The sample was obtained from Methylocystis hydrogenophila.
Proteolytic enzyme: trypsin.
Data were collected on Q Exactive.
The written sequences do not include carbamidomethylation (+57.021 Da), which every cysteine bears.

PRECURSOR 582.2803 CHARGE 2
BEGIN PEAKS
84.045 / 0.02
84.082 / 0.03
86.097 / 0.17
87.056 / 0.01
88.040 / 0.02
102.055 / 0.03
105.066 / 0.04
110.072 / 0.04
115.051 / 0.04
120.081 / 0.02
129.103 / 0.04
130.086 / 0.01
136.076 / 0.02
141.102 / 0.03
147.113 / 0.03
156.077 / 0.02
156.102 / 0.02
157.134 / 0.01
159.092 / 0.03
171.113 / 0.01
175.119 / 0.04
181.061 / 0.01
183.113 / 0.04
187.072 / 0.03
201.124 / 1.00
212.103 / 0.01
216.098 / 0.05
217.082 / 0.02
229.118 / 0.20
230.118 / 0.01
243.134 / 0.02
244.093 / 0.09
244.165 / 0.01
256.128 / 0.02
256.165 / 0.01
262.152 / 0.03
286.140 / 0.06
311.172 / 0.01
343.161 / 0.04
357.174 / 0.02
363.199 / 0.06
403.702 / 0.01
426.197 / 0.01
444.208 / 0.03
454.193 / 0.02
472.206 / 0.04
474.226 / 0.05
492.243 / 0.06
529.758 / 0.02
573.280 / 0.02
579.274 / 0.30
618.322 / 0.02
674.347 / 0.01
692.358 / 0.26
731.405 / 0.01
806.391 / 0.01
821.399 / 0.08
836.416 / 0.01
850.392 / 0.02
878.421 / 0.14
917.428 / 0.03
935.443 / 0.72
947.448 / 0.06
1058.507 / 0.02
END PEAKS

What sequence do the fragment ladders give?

Precursor (2+) at m/z 582.2803: neutral mass 1162.546 Da.

y ladder, read from the C-terminal end, beginning with water plus a proton (19.018):
y1 175.119: +156.101 = R
y2 262.152: +87.033 = S
y3 363.199: +101.047 = T
y4 492.243: +129.044 = E
y5 579.274: +87.031 = S
y6 692.358: +113.084 = L/I
y7 821.399: +129.041 = E
y8 878.421: +57.022 = G
y9 935.443: +57.022 = G
Going from the last y ion to the whole peptide (MH+): 228.11 = tentatively D + L/I, or E + V, or M + P, order unknown

b series, reading in from the N-terminus, initial value a proton (1.007):
b2 229.118: +228.111 = tentatively D + L/I, or E + V, or M + P, order unknown
b3 286.140: +57.022 = G
b4 343.161: +57.021 = G
b5 472.206: +129.045 = E

From these steps alone: {228.111}GGELSETSR. L is written for L/I.

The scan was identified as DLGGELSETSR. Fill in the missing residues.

Gap 228.111 -> DL (228.111)
Whole peptide: calculated 1162.547 Da, measured 1162.546.

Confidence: 99%
Annotation:
- y1, 175.119
- y2, 262.152
- y3, 363.199
- y4, 492.243
- y5, 579.274
- y6, 692.358
- y7, 821.399
- y8, 878.421
- y9, 935.443
- b2, 229.118
- b3, 286.140
- b4, 343.161
- b5, 472.206
- y4-18, 474.226
- y6-18, 674.347
- y9-18, 917.428
- b5-18, 454.193
- a1, 88.040
- a2, 201.124
- a5, 444.208
- precursor-18^2, 573.280
- internal GG-28, 87.056
- internal GG, 115.051
- internal LG, 171.113
- internal GE, 187.072
- internal SE, 217.082
- internal EL, 243.134
- internal GGE, 244.093
- internal LGGE, 357.174
- imm. E-18, 84.045
- imm. L/I, 86.097
- imm. E, 102.055